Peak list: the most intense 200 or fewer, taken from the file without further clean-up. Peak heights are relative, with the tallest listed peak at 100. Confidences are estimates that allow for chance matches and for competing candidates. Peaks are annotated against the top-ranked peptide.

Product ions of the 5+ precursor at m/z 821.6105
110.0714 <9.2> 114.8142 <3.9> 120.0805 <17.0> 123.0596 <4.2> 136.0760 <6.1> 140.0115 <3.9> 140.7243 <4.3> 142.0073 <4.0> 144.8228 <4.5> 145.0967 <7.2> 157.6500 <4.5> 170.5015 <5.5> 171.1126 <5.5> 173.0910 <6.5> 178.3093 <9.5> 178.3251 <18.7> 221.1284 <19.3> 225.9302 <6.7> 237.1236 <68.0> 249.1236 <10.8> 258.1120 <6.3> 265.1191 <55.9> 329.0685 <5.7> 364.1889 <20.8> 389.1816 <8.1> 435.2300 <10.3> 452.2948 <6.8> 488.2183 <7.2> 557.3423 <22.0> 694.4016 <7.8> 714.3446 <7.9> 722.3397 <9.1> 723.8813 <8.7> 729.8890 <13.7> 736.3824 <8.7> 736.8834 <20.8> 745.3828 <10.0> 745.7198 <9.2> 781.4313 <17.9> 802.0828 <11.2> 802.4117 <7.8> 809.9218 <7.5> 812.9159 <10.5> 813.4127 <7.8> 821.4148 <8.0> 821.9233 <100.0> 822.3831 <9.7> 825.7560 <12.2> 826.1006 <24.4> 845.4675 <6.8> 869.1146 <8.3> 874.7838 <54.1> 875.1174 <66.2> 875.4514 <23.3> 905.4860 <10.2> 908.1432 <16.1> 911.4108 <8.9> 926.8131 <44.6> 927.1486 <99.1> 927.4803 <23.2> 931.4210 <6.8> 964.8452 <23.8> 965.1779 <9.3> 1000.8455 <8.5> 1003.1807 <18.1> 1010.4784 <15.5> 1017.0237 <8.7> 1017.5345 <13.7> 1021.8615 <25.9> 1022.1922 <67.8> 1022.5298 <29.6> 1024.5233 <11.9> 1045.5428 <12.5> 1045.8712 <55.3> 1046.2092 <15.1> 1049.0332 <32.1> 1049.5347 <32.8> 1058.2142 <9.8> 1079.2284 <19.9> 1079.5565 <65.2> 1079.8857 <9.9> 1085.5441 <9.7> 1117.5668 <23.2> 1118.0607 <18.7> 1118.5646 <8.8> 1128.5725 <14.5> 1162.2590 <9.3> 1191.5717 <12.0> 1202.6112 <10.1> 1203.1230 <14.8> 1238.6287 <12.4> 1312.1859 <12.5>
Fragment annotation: y5 at 557.3423, y6 at 694.4016, y7 at 781.4313, y16^2 at 845.4675, y19^2 at 1049.0332, y20^2 at 1117.5668, y20^3 at 745.3828, y22^2 at 1202.6112, y22^3 at 802.0828, y23^3 at 825.7560, y24^3 at 874.7838, y26^3 at 926.8131, y29^3 at 1021.8615, y30^3 at 1045.5428, y31^3 at 1079.2284, b2 at 265.1191, b3 at 364.1889, b4 at 435.2300, b7 at 722.3397, a2 at 237.1236, internal-TA-CO at 145.0967, internal-VA at 171.1126, internal-TA at 173.0910, internal-TF-CO at 221.1284, internal-TF at 249.1236, internal-AGE at 258.1120, Imm-H at 110.0714, Imm-F at 120.0805, Imm-Y at 136.0760, y20^3+i at 745.7198, y22^3+i at 802.4117, y24^3+i at 875.1174, y24^3+2i at 875.4514, y26^3+i at 927.1486, y26^3+2i at 927.4803, y29^3+i at 1022.1922, y29^3+2i at 1022.5298, y19^2+i at 1049.5347, y31^3+i at 1079.5565, y31^3+2i at 1079.8857, y20^2+i at 1118.0607, y20^2+2i at 1118.5646, y22^2+i at 1203.1230
Call: TYVAGETFTAGDLGVFAAVHPYM[Oxidation]AQASHSTLLSHPALTR - highly likely, 90%
Modifications: oxidation on M23 | Backbone bonds with an ion: 17 of 38 | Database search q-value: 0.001 | Protein: BY PROTMAP: gi|472584903|gb|EMS22478.1| tRNA binding protein [Rhodosporidium toruloides NP11] gi|647400962|emb|CDR46849.1| RHTO0S13e02520g1_1 [Rhodosporidium toruloides] (FGENESH: predicted gene_16.162, A0A0K3CS06) | Position in protein: 108-146 | Taxon: Rhodotorula toruloides

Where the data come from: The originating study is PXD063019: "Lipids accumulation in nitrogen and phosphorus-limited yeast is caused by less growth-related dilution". The study's record names Yarrowia lipolytica and Rhodotorula toruloides. Sample conditions: strain: IFO0880; material: cells; method: label-free data-dependent acquisition, Orbitrap Fusion Lumos. Peptides were produced with trypsin as the protease. Fragmentation: HCD.